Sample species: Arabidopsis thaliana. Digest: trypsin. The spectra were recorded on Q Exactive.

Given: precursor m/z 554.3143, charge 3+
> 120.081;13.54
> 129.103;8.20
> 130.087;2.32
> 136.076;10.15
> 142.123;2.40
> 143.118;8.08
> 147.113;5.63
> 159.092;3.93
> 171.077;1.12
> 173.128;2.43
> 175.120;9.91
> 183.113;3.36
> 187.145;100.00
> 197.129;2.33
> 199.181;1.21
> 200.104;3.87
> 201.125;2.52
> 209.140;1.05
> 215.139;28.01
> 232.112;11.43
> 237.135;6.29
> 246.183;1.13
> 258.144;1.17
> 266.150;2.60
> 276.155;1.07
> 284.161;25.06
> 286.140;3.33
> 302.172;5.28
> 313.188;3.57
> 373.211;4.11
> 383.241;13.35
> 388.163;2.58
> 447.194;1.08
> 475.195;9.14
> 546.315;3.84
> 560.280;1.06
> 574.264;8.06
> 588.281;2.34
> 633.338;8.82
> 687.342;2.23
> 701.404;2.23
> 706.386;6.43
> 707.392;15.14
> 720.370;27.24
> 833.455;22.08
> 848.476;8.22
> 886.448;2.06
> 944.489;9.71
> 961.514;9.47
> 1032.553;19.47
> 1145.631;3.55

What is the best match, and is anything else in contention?
TLISTLAQLSSYHVK 0.98

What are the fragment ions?
- y1-18, 129.10
- y1-17, 130.09
- imm. Y, 136.08
- y1, 147.11
- int IS-28, 173.13
- int IS-18, 183.11
- a2, 187.15
- b2-18, 197.13
- int AQ, 200.10
- int IS, 201.13
- int HV-28, 209.14
- b2, 215.14
- int HV, 237.14
- y2, 246.18
- int IST-18, 284.16
- int IST, 302.17
- int LAQ, 313.19
- int STLA, 373.21
- y3, 383.24
- int SYH, 388.16
- int SSYH, 475.20
- y5, 633.34
- y6, 720.37
- y7, 833.46
- y8-17, 944.49
- y8, 961.51
- y9, 1032.55
- y10, 1145.63

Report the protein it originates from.
Transducin family protein / WD-40 repeat family protein (At2g46560, F4IJ68), residues 1882 to 1896 (shared; other genes: 5).

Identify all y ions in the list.
y1, y2, y3, y5, y6, y7, y8, y9 and y10.